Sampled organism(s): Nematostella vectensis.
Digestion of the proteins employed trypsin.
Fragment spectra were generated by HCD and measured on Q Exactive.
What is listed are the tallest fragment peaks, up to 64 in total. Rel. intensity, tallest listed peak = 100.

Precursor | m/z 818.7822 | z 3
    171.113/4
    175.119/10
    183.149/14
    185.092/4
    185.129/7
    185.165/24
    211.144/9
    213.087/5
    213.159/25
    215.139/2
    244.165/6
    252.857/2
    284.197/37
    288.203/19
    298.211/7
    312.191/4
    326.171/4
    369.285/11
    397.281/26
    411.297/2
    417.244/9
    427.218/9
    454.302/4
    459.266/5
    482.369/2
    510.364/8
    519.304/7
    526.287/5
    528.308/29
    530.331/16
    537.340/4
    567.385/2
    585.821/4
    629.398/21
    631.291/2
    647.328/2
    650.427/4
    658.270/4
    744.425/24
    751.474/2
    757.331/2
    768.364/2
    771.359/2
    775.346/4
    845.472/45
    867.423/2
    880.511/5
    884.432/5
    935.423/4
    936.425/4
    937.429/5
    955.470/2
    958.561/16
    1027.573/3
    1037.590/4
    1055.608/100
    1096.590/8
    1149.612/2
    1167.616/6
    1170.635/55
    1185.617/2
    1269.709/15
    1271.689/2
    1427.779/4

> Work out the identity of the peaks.
y1 +R = 175.119; y2 +L = 288.203; y3 +E = 417.244; y4 +I = 530.331; y5 +V = 629.398; y6 +D = 744.425; y7 +T = 845.472; y8 +L = 958.561; y9 +P = 1055.608; y9++ = 528.308; y10 +D = 1170.635; y10++ = 585.821; y11 +V = 1269.709; y13 +SA = 1427.779; b2 +VI = 213.159; b3 +A = 284.197; b4 +I = 397.281; b5 +L = 510.364; b6 +G = 567.385; b10 = 1027.573; y9-H2O = 1037.590; y9-H2O++ = 519.304; b7-H2O = 650.427; b8-H2O = 751.474; b9-H2O = 880.511; b11-H2O = 1096.590; b12-H2O = 1167.616; a2 = 185.165; a4 = 369.285; a5 = 482.369; internal LG = 171.113; internal PL-CO = 183.149; internal DP-CO = 185.092; internal IA = 185.129; internal PL = 211.144; internal DP = 213.087; internal LT = 215.139; internal IAI = 298.211; internal PLT = 312.191; internal DPL = 326.171; internal IAIL = 411.297; internal DPLT = 427.218; internal PLTDV = 526.287

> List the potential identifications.
VIAILGTTEESAVDPLTDVIELR (confidence 99%)

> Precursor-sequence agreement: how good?
We calculate m/z 818.7828, so the error is -0.7 ppm.

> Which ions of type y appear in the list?
y1, y2, y3, y4, y5, y6, y7, y8, y9, y10, y11 and y13.

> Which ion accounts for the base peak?
The peak at m/z 1055.608 is y9: the last 9 residues (PLTDVIELR), charge 1+.

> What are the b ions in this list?
b2, b3, b4, b5, b6 and b10.